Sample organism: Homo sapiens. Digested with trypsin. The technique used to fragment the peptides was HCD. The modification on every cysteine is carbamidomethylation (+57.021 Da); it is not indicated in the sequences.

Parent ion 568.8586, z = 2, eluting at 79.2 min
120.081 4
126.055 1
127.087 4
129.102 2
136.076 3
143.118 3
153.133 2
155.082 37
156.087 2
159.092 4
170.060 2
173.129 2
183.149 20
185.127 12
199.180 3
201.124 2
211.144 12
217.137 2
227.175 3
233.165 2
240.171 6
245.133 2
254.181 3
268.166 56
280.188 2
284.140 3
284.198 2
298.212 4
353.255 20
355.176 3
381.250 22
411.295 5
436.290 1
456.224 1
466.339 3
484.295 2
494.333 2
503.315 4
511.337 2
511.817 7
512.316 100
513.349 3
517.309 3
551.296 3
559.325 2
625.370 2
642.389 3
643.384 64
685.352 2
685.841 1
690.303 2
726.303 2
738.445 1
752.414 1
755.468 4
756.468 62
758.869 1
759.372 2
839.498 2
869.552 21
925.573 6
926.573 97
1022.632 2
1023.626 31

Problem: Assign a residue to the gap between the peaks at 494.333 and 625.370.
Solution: Gap of 131.037 observed, consistent with residue mass 131.040 for methionine (M).

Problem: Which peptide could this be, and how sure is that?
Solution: LPGLLMTIIR[+10.0083] - 0.99

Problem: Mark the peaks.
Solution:
int. PG-CO: 127.087
int. PG: 155.082
int. PG isotope: 156.087
a2: 183.149
y1: 185.127
int. LL-CO: 199.180
b2: 211.144
int. LM-CO: 217.137
int. LL: 227.175
a3: 240.171
int. LM: 245.133
b3: 268.166
int. GLL: 284.198
y2: 298.212
a4: 353.255
b4: 381.250
y3: 411.295
a5: 466.339
b5: 494.333
y9-H2O++: 503.315
y9++: 512.316
b6: 625.370
y5: 643.384
y6: 756.468
y7: 869.552
y8: 926.573
y9: 1023.626